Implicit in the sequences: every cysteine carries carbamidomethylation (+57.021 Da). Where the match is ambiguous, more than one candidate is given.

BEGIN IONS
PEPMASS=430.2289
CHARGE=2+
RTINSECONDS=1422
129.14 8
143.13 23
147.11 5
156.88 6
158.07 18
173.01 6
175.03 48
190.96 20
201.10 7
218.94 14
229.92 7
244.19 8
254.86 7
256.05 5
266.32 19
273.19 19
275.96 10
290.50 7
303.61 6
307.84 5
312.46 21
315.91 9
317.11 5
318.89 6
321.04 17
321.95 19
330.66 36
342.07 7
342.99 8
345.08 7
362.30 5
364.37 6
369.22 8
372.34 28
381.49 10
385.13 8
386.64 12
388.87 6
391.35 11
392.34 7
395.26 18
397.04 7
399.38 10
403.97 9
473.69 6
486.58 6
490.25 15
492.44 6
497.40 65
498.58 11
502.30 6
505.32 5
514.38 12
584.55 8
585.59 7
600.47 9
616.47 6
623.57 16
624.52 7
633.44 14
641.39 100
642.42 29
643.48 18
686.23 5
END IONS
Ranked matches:
- SMGSPRPK | high, 99%
PTMs: none
Chemical formula: C35H62N12O11S
Calculated mass: 858.4382 Da
Error: +5.9 ppm
Bonds covered: 5 of 7
Protein match: Adducin 2 (ADD2, F1MXA4)
Peak assignments:
129.14 y1-H2O
147.11 y1
190.96 a2
201.10 b2-H2O
218.94 b2
244.19 y2
275.96 b3
345.08 b4-H2O
497.40 y4
498.58 y4 M+1
584.55 y5
616.47 b6
641.39 y6
642.42 y6 M+1

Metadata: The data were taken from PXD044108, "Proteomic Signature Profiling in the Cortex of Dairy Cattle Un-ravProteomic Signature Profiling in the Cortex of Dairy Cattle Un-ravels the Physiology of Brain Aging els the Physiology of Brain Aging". Organism(s): Bos taurus. Sample conditions: material: brain cortex; health: healthy; treatment: adult (7-12 years). Protease: trypsin. Acquisition: CID on LTQ Orbitrap. Expect fragment mass errors of up to 0.5 m/z.